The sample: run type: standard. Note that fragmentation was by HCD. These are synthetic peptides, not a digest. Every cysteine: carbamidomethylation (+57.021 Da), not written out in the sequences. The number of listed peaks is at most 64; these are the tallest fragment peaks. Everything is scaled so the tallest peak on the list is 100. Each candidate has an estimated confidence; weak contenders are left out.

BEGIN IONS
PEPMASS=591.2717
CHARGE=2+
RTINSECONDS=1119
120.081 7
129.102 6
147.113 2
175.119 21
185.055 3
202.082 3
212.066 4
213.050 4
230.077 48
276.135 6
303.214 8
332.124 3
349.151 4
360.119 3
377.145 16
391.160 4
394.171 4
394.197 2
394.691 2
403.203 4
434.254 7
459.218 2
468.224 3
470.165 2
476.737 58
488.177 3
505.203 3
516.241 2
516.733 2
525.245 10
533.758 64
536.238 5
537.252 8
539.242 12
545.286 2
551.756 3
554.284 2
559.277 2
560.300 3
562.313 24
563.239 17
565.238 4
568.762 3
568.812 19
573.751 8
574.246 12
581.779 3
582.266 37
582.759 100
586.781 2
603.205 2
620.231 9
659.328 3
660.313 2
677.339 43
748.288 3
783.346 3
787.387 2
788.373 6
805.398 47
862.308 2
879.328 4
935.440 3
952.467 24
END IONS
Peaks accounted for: 175.119 is y1 +R; 303.214 is y2 +K; 434.254 is y3 +M; 562.313 is y4 +Q; 677.339 is y5 +D; 805.398 is y6 +Q; 403.203 is y6^2; 952.467 is y7 +F; 476.737 is y7^2; 533.758 is y8^2 +N; 230.077 is b2 +DN; 377.145 is b3 +F; 505.203 is b4 +Q; 620.231 is b5 +D; 748.288 is b6 +Q; 879.328 is b7 +M; 545.286 is y4-17; 659.328 is y5-18; 660.313 is y5-17; 787.387 is y6-18; 788.373 is y6-17; 394.197 is y6-18^2; 394.691 is y6-17^2; 935.440 is y7-17; 468.224 is y7-17^2; 525.245 is y8-17^2; 212.066 is b2-18; 213.050 is b2-17; 360.119 is b3-17; 488.177 is b4-17; 603.205 is b5-17; 862.308 is b7-17; 202.082 is a2; 349.151 is a3; 582.266 is prec-18^2; 582.759 is prec-17^2; 276.135 is internal FQ; 391.160 is internal FQD; 120.081 is immonium F
ID: DNFQDQMKR
Certainty: 0.99
Close rivals: none in contention
Modifications: none
Precursor error: -0.6 ppm
Share of listed intensity explained: 82%
Measured neutral mass: 1180.529 Da